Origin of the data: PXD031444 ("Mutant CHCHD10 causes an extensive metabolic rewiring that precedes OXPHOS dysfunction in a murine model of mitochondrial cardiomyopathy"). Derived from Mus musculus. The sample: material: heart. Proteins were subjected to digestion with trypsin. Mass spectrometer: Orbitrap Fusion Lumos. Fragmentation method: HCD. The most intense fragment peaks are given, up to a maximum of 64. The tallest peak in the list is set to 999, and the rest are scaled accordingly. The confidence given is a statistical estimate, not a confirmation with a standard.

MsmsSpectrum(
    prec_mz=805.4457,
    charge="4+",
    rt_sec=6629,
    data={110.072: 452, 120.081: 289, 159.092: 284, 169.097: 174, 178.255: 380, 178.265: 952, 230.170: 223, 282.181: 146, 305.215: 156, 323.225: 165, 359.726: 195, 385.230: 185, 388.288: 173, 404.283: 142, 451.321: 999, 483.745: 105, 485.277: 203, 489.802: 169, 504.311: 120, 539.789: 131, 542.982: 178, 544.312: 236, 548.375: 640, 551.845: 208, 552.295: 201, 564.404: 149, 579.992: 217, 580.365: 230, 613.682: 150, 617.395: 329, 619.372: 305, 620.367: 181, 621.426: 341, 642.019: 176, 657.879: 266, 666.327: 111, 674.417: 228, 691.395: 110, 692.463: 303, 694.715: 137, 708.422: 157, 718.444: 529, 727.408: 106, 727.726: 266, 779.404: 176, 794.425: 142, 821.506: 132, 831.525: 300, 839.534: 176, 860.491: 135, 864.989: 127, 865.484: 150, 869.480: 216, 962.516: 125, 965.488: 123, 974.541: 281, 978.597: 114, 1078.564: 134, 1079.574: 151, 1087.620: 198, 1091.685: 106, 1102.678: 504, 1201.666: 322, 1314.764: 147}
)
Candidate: (+304.21)-ATAAVIFLHGLGDTGHGWAEAFAGIK(+304.21)
ID confidence: 90%
Competing matches: nothing close
Chemical formula: C137[13C]14H230N34[15N]4O39
Theoretical neutral mass: 3217.7533 Da
Precursor mass error: +0.1 ppm
Bond coverage: 11 of 25
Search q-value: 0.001
Source protein: Acyl-protein thioesterase 1 (Lypla1, P97823)
Position in protein: 20-45
Species: Mus musculus
Order not fixed by the main ion series: A1-A4, H9-G15, H16-A21
What each peak is:
H immonium 110.072
F immonium 120.081
W immonium 159.092
intact tag 305.215
y1 451.321
y2 564.404
b4 619.372
y3 621.426
y4 692.463
b5 718.444
b6 831.525
y5 839.534
b15++ 864.989
b15++ isotope 865.484
b7 978.597
b8 1091.685